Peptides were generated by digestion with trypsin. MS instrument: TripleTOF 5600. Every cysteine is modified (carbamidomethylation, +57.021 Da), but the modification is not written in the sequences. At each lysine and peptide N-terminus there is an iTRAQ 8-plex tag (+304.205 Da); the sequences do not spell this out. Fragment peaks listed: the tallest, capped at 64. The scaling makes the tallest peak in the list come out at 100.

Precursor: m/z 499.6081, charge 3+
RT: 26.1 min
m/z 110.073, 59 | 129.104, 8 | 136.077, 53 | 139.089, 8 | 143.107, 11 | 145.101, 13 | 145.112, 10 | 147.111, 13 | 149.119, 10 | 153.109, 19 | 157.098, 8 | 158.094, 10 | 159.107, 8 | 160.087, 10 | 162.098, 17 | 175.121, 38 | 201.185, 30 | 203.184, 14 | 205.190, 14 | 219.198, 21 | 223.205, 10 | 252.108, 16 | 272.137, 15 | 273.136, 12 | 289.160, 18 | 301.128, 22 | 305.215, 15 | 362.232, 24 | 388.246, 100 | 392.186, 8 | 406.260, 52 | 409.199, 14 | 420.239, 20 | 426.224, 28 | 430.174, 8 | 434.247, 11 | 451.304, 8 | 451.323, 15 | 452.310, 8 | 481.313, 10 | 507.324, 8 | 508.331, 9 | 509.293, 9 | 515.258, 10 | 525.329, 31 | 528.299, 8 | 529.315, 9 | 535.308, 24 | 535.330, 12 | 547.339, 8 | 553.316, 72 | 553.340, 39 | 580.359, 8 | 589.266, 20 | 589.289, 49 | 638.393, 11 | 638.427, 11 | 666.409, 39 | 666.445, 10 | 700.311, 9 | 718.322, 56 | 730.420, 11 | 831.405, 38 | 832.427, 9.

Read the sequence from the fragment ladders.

Converting the precursor at m/z 499.6081 (3+) to neutral mass gives 1495.802 Da.

y ladder (C-terminus first), start = water + proton (19.018):
y1 175.121: +156.103 = R
y2 289.160: +114.039 = N
y3 426.224: +137.064 = H
y4 589.289: +163.065 = Y
y5 718.322: +129.033 = E
y6 831.405: +113.083 = L/I
Step from the last y ion to MH+: 665.40 = residues not identified by this step

b series, read from the N-terminus, beginning at a proton (1.007):
b1 406.260: +405.253 = T with the terminal +304.21
b2 553.340: +147.080 = F
b3 666.409: +113.069 = L/I

Record: peptide TFLLEYHNR, matched; mass 1495.809 Da, calculated. The masses do not tell L from I, so that choice is not read from the ladders.

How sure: near certain
Ions assigned: y1 +R 175.121, y2 +N 289.160, y3 +H 426.224, y4 +Y 589.289, y5 +E 718.322, y6 +L 831.405, b1 +T 406.260, b2 +F 553.340, b3 +L 666.409, y1-NH3 158.094, y2-NH3 272.137, y3-NH3 409.199, y5-H2O 700.311, b2-H2O 535.308, a2 525.329, a3 638.427, int(HN) 252.108, int(YH-CO) 273.136, int(YH) 301.128, int(EYH) 430.174, H immonium 110.073, Y immonium 136.077